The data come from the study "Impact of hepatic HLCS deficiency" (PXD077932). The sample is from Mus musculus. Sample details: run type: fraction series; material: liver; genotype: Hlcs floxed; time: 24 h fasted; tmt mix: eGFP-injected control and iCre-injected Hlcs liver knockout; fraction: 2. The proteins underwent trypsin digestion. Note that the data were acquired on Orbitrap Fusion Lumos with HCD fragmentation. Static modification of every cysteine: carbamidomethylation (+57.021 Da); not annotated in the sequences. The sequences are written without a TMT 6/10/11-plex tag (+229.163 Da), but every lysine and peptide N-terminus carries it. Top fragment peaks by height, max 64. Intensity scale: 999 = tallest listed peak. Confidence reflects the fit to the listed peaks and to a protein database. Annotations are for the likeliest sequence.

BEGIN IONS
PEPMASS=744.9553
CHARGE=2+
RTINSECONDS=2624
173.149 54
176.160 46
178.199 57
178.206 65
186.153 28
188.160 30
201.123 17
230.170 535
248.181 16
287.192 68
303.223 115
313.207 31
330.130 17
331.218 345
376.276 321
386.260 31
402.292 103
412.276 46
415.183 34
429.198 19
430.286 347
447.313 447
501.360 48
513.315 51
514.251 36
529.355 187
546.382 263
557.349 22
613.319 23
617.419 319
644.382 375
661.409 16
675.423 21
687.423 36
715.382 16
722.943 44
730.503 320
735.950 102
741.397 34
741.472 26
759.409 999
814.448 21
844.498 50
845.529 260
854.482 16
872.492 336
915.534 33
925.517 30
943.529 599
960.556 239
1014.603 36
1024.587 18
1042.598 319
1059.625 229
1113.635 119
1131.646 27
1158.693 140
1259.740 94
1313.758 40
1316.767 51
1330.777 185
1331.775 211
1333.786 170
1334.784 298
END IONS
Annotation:
- 376.276: y1
- 447.313: y2
- 546.382: y3
- 617.419: y4
- 730.503: y5
- 845.529: y6
- 960.556: y7
- 1059.625: y8
- 1158.693: y9
- 331.218: b1
- 430.286: b2
- 529.355: b3
- 644.382: b4
- 759.409: b5
- 872.492: b6
- 943.529: b7
- 1042.598: b8
- 1113.635: b9
- 412.276: b2-H2O
- 741.397: b5-H2O
- 854.482: b6-H2O
- 925.517: b7-H2O
- 1024.587: b8-H2O
- 303.223: a1
- 402.292: a2
- 501.360: a3
- 844.498: a6
- 915.534: a7
- 1014.603: a8
- 735.950: prec-H2O++
- 330.130: internal VDD
- 415.183: internal DDIA
- 429.198: internal VVDD
- 230.170: whole tag
Assignment: TVVDDIAVAK [0.99]
PTMs: only the fixed ones; Molecular formula: C61[13C]8H119N13[15N]2O20; Bonds covered: 9 of 9; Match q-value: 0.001; Species: Mus musculus; Neutral mass: 1487.896 Da; Stretches of unproven order: none